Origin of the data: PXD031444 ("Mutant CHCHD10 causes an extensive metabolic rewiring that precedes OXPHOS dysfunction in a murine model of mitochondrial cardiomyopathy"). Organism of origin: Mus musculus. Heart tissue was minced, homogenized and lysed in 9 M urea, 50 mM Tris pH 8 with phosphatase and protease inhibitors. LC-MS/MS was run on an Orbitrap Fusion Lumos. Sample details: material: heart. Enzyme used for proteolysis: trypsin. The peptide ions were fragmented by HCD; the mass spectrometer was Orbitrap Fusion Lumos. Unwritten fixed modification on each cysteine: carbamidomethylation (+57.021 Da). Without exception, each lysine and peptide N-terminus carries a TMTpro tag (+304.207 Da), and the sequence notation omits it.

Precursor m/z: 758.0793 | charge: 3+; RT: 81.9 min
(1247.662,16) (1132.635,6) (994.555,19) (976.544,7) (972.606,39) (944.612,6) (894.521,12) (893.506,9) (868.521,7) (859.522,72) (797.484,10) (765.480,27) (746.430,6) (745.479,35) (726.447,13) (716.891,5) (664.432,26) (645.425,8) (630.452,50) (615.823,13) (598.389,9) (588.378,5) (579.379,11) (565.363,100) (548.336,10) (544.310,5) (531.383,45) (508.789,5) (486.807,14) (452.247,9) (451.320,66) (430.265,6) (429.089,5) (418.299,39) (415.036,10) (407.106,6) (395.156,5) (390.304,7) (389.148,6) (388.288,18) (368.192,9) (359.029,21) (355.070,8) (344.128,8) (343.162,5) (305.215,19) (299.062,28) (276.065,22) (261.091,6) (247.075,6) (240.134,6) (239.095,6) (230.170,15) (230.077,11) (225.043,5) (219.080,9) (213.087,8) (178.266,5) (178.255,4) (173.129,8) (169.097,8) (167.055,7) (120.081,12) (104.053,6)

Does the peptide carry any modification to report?
Nope.

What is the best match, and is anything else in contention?
ILVDNLCDMETVNK
Certainty: 99%

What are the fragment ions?
- 451.320: y1
- 565.363: y2
- 664.432: y3
- 765.480: y4
- 894.521: y5
- 418.299: b1
- 531.383: b2
- 630.452: b3
- 745.479: b4
- 859.522: b5
- 972.606: b6
- 1132.635: b7
- 1247.662: b8
- 548.336: y2-NH3
- 390.304: a1
- 944.612: a6
- 219.080: internal-DM-CO
- 230.077: internal-DN
- 247.075: internal-DM
- 261.091: internal-ME
- 276.065: internal-CD
- 343.162: internal-DNL
- 389.148: internal-LCD
- 407.106: internal-CDM
- 104.053: imm. M
- 305.215: whole tag

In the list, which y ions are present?
y1, y2, y3, y4 and y5.

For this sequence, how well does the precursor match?
The calculated m/z is 758.0773, so the error is +2.7 ppm.